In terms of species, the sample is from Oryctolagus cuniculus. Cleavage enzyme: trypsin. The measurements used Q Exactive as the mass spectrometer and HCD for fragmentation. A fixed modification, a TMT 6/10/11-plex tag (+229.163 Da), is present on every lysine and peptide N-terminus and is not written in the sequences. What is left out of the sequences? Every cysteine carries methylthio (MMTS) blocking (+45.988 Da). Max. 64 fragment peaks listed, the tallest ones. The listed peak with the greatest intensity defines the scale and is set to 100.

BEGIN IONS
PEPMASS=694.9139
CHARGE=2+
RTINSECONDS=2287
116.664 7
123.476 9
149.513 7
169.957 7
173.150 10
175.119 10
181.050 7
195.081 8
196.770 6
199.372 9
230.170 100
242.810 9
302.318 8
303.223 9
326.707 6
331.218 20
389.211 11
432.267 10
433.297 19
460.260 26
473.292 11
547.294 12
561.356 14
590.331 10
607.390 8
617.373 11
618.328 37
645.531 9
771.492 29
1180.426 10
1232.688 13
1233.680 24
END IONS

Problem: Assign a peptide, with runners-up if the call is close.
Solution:
1. TESAPIQGK [99%]

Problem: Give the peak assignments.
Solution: 230.170 [whole tag], 303.223 [a1], 331.218 [b1], 432.267 [a2], 433.297 [y2], 460.260 [b2], 547.294 [b3], 561.356 [y3], 590.331 [a4], 618.328 [b4], 771.492 [y5]